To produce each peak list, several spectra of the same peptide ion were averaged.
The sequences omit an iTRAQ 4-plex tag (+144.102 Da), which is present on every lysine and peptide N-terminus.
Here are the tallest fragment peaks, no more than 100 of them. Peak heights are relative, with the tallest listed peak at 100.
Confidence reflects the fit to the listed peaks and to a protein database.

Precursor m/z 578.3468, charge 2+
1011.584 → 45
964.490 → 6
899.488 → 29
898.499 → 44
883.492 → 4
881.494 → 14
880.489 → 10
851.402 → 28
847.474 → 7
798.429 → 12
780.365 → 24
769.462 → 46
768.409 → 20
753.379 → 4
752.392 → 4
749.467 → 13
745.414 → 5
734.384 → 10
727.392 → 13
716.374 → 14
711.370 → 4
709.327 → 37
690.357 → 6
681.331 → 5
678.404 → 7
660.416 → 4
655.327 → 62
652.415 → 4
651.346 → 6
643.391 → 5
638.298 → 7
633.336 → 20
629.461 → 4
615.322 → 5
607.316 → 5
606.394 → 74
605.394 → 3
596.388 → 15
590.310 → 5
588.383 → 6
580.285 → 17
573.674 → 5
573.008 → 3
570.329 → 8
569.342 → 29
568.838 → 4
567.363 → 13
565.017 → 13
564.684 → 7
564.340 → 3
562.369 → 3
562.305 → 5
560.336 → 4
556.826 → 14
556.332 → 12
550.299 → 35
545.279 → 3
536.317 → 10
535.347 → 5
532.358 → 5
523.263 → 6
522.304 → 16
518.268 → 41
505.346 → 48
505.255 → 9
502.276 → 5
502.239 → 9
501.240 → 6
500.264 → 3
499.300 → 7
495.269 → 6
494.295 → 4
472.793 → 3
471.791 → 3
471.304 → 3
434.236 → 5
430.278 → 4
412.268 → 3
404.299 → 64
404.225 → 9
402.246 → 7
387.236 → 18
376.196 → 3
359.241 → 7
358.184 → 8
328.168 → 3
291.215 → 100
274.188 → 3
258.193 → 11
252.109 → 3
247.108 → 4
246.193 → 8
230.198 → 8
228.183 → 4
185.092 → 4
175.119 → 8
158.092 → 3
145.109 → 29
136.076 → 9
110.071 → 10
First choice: LEYTTLK, 99%
PTMs: only the fixed ones; Monoisotopic mass: 1154.6791 Da; Share of listed intensity explained: 47%; Bond coverage: 6 of 6
Peak labels:
291.215	y1
606.394	y4
404.299	y2
505.346	y3
769.462	y5
898.499	y6
550.299	b3
569.342	precursor-H2O^2
145.109	intact tag
899.488	y6 13C
633.336	b4-H2O
387.236	b2
522.304	a3
258.193	b1
880.489	y6-H2O
734.384	b5-H2O
136.076	imm. Y
230.198	a1
359.241	a2
847.474	b6-H2O
651.346	b4
588.383	y4-H2O
752.392	b5
274.188	y1-NH3

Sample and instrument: This one is from Plasmodium falciparum. These are HCD spectra.